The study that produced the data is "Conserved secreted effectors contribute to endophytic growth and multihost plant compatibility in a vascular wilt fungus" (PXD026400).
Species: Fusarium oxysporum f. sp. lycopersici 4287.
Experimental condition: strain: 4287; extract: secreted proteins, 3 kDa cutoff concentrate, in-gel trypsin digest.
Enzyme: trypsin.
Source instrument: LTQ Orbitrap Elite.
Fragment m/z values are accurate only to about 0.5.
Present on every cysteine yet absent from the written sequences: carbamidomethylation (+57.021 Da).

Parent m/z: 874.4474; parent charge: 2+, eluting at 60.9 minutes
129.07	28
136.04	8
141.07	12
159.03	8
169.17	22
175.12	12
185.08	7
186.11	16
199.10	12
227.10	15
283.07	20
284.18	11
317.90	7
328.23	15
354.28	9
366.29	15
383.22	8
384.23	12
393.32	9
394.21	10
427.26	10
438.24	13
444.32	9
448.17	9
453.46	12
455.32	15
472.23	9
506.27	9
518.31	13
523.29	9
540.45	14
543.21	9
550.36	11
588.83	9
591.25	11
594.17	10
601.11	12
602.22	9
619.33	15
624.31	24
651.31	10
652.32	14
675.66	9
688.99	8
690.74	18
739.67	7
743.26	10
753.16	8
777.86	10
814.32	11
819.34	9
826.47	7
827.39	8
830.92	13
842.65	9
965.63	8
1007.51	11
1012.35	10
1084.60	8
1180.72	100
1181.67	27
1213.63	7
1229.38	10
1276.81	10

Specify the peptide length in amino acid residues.
Residue count: 16.

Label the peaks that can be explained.
175.12 y1+ +R, 383.22 y3+ +AH, 624.31 y5+ +LQ, 739.67 y6+ +D, 826.47 y7+ +S, 1012.35 y8+ +W, 1180.72 y10+ +PA, 169.17 b2+ +AP, 354.28 b4+ +AN, 455.32 b5+ +T, 366.29 y3-NH3+, 438.24 b5-NH3+, 550.36 b6-H2O+, 141.07 a2+, 427.26 a5+, 540.45 a6+, 159.03 W immonium, 1181.67 y10+ isotope

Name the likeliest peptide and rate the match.
APANTLPAWSDLQAHR, confident